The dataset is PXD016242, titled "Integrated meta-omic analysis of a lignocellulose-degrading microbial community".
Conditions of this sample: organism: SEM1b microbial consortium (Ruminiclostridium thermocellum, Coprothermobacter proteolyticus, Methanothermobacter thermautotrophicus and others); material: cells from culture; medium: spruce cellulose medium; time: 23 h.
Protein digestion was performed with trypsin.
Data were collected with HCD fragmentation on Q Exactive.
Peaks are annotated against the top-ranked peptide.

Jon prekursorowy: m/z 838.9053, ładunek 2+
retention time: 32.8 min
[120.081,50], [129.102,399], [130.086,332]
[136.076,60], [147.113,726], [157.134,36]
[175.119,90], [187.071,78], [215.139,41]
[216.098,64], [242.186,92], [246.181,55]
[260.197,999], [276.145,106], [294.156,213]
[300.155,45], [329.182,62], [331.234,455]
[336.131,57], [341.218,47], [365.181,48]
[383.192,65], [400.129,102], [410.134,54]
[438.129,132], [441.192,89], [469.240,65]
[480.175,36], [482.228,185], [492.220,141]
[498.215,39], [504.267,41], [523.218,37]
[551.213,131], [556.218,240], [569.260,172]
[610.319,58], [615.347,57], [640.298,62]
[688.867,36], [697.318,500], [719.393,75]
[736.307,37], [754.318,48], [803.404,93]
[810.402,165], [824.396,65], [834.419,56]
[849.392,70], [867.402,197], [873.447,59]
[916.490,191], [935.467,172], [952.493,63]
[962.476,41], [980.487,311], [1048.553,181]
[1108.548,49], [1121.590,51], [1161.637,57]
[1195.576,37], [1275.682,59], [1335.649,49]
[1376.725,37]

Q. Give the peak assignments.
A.
y1+ +K	147.113
y2+ +L	260.197
y3+ +A	331.234
y4+ +C[Trioxidation]	482.228
y5+ +S	569.260
y6+ +A	640.298
y7+ +G	697.318
y8+ +I	810.402
y11+ +PTL	1121.590
b3+ +GVH	294.156
b4+ +M[Oxidation]	441.192
b5+ +D	556.218
b7+ +PT	754.318
b8+ +L	867.402
b9+ +I	980.487
b11+ +GA	1108.548
b12+ +S	1195.576
y1-NH3+	130.086
y2-H2O+	242.186
b3-H2O+	276.145
b5-CH4SO+	492.220
b7-H2O+	736.307
b8-CH4SO+	803.404
b8-H2O+	849.392
b9-CH4SO+	916.490
b9-H2O+	962.476
a2+	129.102
a9+	952.493
TL internal	215.139
GAS internal	216.098
IGAS internal	329.182
HM[Oxidation]D internal	400.129

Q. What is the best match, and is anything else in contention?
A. GVHM[Oxidation]DPTLIGASC[Trioxidation]ALK
ID confidence: 0.90
Competing matches: none